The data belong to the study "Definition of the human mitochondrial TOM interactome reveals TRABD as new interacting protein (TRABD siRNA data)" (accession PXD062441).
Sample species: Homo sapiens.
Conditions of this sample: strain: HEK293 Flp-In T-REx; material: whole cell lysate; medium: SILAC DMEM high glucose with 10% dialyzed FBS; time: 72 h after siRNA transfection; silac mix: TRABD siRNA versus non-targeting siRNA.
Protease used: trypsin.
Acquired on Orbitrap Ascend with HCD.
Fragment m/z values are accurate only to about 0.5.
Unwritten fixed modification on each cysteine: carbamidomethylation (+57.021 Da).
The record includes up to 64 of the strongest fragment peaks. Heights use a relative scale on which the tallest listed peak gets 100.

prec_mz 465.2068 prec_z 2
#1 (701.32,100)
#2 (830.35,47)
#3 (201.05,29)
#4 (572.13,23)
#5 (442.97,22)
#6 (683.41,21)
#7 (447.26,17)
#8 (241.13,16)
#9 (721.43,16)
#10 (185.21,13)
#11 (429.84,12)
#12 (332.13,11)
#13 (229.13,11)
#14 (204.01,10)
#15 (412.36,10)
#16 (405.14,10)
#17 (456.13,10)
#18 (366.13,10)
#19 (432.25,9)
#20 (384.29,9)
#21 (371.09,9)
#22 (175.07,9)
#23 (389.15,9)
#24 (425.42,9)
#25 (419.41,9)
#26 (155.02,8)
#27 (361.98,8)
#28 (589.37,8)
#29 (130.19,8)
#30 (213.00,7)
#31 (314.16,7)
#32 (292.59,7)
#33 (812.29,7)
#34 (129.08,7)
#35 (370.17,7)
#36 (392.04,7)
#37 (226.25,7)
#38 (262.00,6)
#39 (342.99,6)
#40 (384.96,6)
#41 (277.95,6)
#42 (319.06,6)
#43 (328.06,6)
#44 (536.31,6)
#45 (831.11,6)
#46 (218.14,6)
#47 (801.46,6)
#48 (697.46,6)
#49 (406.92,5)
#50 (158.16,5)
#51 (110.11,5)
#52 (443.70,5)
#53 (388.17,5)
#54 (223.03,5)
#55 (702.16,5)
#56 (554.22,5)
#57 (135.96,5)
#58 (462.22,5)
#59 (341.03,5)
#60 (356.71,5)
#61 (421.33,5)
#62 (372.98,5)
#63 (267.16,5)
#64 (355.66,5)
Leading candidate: VEEEEER(+10) (0.99)
Modifications: a heavy SILAC label on R7
Chemical formula: C30[13C]6H58N6[15N]4O18
Calculated monoisotopic mass: 928.4013 Da
Explained intensity: 38%
Measured neutral mass: 928.399 Da
Residues the ladder does not order: none
Assignments: 185.21 (y1), 201.05 (a2), 229.13 (b2), 314.16 (y2), 456.13 (parent-H2O++), 554.22 (y4-H2O), 572.13 (y4), 701.32 (y5), 702.16 (y5 iso1), 812.29 (y6-H2O), 830.35 (y6)